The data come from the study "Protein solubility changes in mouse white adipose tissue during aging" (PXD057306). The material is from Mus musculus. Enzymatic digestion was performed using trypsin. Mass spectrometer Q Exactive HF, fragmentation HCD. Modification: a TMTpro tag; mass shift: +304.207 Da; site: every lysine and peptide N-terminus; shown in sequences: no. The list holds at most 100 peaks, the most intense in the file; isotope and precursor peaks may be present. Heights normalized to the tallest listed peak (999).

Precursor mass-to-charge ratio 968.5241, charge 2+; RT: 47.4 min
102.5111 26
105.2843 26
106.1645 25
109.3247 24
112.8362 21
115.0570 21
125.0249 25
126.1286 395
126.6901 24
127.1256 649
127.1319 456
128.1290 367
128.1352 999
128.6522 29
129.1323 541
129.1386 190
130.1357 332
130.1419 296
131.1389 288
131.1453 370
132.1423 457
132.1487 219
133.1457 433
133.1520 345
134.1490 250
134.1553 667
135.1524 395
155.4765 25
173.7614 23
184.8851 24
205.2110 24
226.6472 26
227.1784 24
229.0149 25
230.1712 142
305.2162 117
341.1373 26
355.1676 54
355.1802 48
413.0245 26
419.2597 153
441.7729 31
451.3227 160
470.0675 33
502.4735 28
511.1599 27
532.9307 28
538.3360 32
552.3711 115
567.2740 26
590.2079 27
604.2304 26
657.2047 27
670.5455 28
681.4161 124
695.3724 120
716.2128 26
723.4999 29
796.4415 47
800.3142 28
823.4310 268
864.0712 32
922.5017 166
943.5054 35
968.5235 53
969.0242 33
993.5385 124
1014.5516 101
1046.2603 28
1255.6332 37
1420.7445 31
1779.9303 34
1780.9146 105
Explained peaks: y(1)+ 451.32 | y(2)+ 552.37 | y(3)+ 681.42 | y(4)+ 796.44 | y(5)+ 943.51 | y(6)+ 1014.55 | b(1)+ 419.26 | b(3)+ 695.37 | b(4)+ 823.43 | b(5)+ 922.50 | b(6)+ 993.54 | b(8)+ 1255.63 | a(2)+ 538.34 | prec++ 968.52 | whole tag 305.22 | tag reporter 126.13 | tag reporter 127.13 | tag reporter 127.13 | tag reporter 128.13 | tag reporter 128.14 | tag reporter 129.13 | tag reporter 129.14 | tag reporter 130.14 | tag reporter 130.14 | tag reporter 131.14 | tag reporter 131.15 | tag reporter 132.14 | tag reporter 132.15 | tag reporter 133.15 | tag reporter 133.15 | tag reporter 134.15 | tag reporter 134.16 | tag reporter 135.15 | prec++ isotope 969.02
Hits:
1. NFEQVAFDETK [99%]
Modified residues: only the fixed ones
Calculated mass: 1935.0235 Da
Error: +5.2 ppm